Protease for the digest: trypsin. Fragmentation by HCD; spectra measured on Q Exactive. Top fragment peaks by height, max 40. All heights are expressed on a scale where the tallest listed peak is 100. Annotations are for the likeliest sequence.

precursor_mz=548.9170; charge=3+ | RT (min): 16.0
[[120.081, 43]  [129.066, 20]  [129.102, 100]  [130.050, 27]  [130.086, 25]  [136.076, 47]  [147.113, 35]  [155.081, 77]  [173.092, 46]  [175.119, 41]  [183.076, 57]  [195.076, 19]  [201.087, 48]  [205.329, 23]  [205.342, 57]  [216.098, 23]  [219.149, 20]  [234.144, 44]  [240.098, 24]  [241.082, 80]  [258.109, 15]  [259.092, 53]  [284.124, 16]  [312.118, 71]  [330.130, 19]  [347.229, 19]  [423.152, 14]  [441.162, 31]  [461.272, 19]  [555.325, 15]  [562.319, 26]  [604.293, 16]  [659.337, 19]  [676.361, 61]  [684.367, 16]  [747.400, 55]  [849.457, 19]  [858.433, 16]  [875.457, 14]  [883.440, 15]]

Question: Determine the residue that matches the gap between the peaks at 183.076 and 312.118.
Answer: For a gap of 129.042, the match is glutamate (E), with residue mass 129.043.

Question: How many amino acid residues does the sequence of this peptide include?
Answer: Length: 15 residues.

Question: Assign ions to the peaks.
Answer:
mz,ion
147.113,y1 +K
234.144,y2 +S
347.229,y3 +L
461.272,y4 +N
562.319,y5 +T
676.361,y6 +N
747.400,y7 +A
875.457,y8 +Q
183.076,b2 +(pyro)-QA
312.118,b3 +E
441.162,b4 +E
129.102,y1-18
130.086,y1-17
659.337,y6-17
858.433,y8-17
423.152,b4-18
155.081,a2
284.124,a3
173.092,internal-AE-28
201.087,internal-AE
216.098,internal-NT
240.098,internal-EQ-18
241.082,internal-EE-18
258.109,internal-EQ
259.092,internal-EE
330.130,internal-AEE

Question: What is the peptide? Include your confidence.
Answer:
1) (pyro)-QAEEAEEQANTNLSK	0.99